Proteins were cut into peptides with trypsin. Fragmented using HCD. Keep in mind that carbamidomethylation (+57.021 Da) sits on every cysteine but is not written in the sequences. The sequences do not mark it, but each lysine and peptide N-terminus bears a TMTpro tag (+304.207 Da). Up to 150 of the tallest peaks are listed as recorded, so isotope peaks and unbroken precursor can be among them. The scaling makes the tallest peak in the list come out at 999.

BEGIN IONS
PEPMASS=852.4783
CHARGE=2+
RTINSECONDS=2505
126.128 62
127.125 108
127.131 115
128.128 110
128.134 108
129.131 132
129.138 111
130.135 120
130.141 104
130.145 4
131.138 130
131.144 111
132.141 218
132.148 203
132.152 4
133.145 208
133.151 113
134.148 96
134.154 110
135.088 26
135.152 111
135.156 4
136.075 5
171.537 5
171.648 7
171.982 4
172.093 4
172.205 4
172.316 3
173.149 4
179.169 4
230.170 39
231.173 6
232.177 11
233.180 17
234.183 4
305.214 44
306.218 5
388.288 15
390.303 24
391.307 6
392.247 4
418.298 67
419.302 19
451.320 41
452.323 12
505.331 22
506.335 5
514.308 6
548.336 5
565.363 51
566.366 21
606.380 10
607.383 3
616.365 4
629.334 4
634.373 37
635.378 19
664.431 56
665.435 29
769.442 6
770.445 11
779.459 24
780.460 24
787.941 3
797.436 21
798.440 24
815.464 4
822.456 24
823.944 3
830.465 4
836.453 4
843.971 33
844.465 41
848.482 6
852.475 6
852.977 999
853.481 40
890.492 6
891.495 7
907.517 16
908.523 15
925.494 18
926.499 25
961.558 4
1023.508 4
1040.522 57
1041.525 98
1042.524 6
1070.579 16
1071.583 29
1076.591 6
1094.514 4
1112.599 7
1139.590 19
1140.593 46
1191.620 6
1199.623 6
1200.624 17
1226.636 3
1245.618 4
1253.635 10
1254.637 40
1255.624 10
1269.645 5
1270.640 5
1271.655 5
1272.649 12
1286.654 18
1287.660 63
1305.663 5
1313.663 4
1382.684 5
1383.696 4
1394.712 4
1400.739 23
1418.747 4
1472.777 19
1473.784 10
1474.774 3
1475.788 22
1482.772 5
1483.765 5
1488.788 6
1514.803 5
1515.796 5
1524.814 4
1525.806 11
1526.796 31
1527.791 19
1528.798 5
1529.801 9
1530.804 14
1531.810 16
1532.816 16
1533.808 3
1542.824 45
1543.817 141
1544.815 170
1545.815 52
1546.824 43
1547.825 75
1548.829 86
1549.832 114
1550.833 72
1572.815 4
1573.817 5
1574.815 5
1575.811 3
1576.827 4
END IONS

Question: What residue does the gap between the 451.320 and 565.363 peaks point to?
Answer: The interval measures 114.043 and matches asparagine (N), residue mass 114.043.

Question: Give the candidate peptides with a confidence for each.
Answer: LSEYQDVNK
How sure: 99%

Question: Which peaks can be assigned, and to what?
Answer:
* 132.14 = reporter ion
* 133.15 = reporter ion
* 132.15 = reporter ion
* 129.13 = reporter ion
* 131.14 = reporter ion
* 130.14 = reporter ion
* 127.13 = reporter ion
* 133.15 = reporter ion
* 135.15 = reporter ion
* 131.14 = reporter ion
* 129.14 = reporter ion
* 128.13 = reporter ion
* 134.15 = reporter ion
* 128.13 = reporter ion
* 127.13 = reporter ion
* 130.14 = reporter ion
* 134.15 = reporter ion
* 418.30 = b1
* 126.13 = reporter ion
* 1040.52 = b6
* 664.43 = y3
* 565.36 = y2
* 305.21 = tag ion
* 844.47 = p-NH3^2+ 13C
* 451.32 = y1
* 634.37 = b3
* 843.97 = p-NH3^2+
* 665.44 = y3 13C
* 779.46 = y4
* 390.30 = a1
* 780.46 = y4 13C
* 505.33 = b2
* 566.37 = y2 13C
* 797.44 = b4
* 1139.59 = b7
* 419.30 = b1 13C
* 635.38 = b3 13C
* 925.49 = b5
* 1286.65 = y8
* 907.52 = y5
* 1070.58 = y6
* 908.52 = y5 13C
* 452.32 = y1 13C
* 1253.64 = b8
* 606.38 = a3
* 769.44 = a4
* 890.49 = y5-NH3
* 852.48 = p^2+
* 1199.62 = y7
* 391.31 = a1 13C
* 548.34 = y2-NH3
* 306.22 = tag ion 13C
* 506.34 = b2 13C
* 136.08 = Imm-Y
* 616.37 = b3-H2O
* 130.15 = reporter ion
* 132.15 = reporter ion
* 135.16 = reporter ion
* 607.38 = a3 13C

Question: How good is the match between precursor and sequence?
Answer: The computed m/z is 852.4766; the error is therefore +2.0 ppm.